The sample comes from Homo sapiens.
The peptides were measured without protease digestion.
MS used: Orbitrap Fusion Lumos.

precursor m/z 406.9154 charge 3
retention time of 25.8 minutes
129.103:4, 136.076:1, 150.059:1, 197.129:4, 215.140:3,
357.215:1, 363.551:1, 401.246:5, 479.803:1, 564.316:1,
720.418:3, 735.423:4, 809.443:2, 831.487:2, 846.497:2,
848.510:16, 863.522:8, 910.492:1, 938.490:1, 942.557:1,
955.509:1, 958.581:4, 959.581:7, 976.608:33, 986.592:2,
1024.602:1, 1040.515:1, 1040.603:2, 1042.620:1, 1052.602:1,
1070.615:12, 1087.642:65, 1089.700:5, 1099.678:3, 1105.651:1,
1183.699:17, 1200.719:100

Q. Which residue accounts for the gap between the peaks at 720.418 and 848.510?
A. For a gap of 128.092, the match is lysine (K), with residue mass 128.095.

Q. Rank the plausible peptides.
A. LEKKFRREI
Reliability: confident

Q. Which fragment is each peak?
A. y5 (720.42), y6 (848.51), y7 (976.61), y8 (1105.65), b7++ (479.80), b8 (1087.64), y6-NH3 (831.49), y7-NH3 (959.58), b8-NH3 (1070.62), a2 (215.14), parent-NH3+++ (401.25)